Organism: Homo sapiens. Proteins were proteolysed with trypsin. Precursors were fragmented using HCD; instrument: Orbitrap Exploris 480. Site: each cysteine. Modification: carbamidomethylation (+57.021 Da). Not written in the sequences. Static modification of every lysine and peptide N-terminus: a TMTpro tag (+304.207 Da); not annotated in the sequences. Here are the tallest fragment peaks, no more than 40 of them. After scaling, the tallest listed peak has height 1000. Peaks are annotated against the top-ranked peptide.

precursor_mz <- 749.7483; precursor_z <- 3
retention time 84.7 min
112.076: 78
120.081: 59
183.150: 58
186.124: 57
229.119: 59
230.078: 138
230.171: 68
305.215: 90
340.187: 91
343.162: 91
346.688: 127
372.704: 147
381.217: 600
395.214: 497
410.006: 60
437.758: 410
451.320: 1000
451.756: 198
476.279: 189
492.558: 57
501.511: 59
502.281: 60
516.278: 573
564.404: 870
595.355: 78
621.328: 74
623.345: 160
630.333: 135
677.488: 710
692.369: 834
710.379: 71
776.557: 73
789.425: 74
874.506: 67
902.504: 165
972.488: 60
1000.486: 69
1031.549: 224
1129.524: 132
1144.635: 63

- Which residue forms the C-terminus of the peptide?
  Residue: lysine (K).

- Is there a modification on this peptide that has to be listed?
  Yes. Reportable: phosphorylation on S4.

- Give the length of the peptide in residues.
  Residues: 14.

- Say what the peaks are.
  451.320 [y1]; 564.404 [y2]; 677.488 [y3]; 776.557 [y4]; 476.279 [b2]; 623.345 [b3]; 1000.486 [b6]; 1129.524 [b7]; 692.369 [b4-H3PO4]; 789.425 [b5-H3PO4]; 902.504 [b6-H3PO4]; 1031.549 [b7-H3PO4]; 1144.635 [b8-H3PO4]; 595.355 [a3]; 972.488 [a6]; 229.119 [LD internal]; 230.078 [DN internal]; 340.187 [PLE internal]; 343.162 [LDN internal]; 120.081 [F immonium]; 305.215 [intact tag]

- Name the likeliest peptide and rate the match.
  - GNFS(ph)PLELDNVLLK (confident)